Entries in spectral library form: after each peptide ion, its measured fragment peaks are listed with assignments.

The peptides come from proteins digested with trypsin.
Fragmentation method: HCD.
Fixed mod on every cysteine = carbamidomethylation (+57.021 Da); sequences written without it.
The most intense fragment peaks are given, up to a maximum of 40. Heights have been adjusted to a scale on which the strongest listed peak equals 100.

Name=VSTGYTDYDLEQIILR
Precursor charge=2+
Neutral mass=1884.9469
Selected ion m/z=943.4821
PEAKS
153.194 [5]
159.113 [6] a2
171.076 [4]
175.119 [16] y1
187.108 [9] b2
193.098 [7] int. GY-CO
207.113 [5]
221.092 [4] int. GY
228.098 [8] int. STG-H2O
246.109 [4] int. STG
270.145 [9] b3-H2O
288.203 [16] y2
304.129 [7] int. TGY-H2O
305.150 [5]
322.140 [12] int. TGY
327.166 [9] b4-H2O
345.179 [5] b4
380.145 [4] int. YTD
381.177 [11]
401.287 [19] y3
409.173 [8] int. STGY
444.226 [4]
480.246 [10]
514.372 [11] y4
520.201 [5]
538.214 [5]
642.431 [21] y5
771.473 [26] y6
841.428 [4] y14-H2O++
884.558 [34] y7
999.584 [49] y8
1162.648 [49] y9
1277.675 [59] y10
1318.642 [5]
1360.722 [5] y11-H2O
1378.724 [100] y11
1389.688 [4]
1541.788 [18] y12
1598.811 [25] y13
1699.862 [8] y14
$$$$
How sure: confident

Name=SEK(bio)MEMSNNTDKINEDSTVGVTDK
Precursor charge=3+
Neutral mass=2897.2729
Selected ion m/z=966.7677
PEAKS
217.082 [9] b2
262.140 [8] y2
310.159 [100]
347.192 [11]
363.188 [28] y3
410.224 [9]
519.281 [34] y5
535.234 [11]
553.248 [15] b3-H2O
571.254 [75] b3
575.304 [12]
615.264 [12] int. EK(bio)M
702.300 [11] b4
746.315 [9]
777.364 [15]
806.436 [16] y8
831.337 [11] b5
842.895 [10]
877.908 [13]
894.738 [8] y22+++
895.070 [23] y22+++ iso1
921.446 [14] y9
925.938 [9]
935.419 [13]
968.957 [22] y18++
992.450 [9]
1034.485 [15] y19++
1034.973 [21]
1050.492 [16] y10
1089.985 [9] y20-H2O++
1090.493 [16] y20-NH3++
1099.008 [27] y20++
1118.558 [14]
1156.011 [12] y21-NH3++
1164.010 [10]
1164.529 [67] y11
1189.600 [15]
1277.624 [18] y12
1278.592 [15]
1342.110 [9]
$$$$
How sure: probable